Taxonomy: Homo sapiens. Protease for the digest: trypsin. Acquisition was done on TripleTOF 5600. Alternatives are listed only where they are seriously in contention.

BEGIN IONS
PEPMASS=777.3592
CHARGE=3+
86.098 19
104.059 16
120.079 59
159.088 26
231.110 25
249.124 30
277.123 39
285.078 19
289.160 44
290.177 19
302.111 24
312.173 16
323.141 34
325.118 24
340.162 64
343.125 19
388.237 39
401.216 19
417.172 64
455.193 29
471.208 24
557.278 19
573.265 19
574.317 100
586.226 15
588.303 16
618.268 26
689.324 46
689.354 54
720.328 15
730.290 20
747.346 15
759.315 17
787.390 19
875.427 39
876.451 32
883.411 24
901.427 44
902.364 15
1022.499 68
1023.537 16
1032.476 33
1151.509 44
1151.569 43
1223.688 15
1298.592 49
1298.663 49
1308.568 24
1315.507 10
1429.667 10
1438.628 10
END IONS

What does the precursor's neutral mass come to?
A neutral mass of 2329.056 Da follows from (m/z − 1.00728) × 3.

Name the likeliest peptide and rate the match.
  EFGIDPQNMFEFWDWVGGR - 99%

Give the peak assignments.
y(3) (289.160), y(4) (388.237), y(5) (574.317), y(6) (689.324), y(7) (875.427), y(8) (1022.499), y(9) (1151.509), y(10) (1298.592), y(11) (1429.667), b(2) (277.123), b(8) (901.427), b(9) (1032.476), b(11) (1308.568), y(5)-NH3 (557.278), b(8)-H2O (883.411), b(12)-NH3 (1438.628), a(2) (249.124), int DPQN (455.193), int PQNM (471.208), immonium L/I (86.098), immonium F (120.079)

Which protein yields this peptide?
Glucose-6-phosphate isomerase (GPI, P06744), residues 255 to 273.

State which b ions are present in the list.
b2, b8, b9 and b11.

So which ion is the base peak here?
Assignment for m/z 574.317: y(5), i.e. the last 5 residues (WVGGR), charge 1+.

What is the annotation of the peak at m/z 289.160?
m/z 289.160 is identified as y(3), representing the last 3 residues (GGR), charge 1+.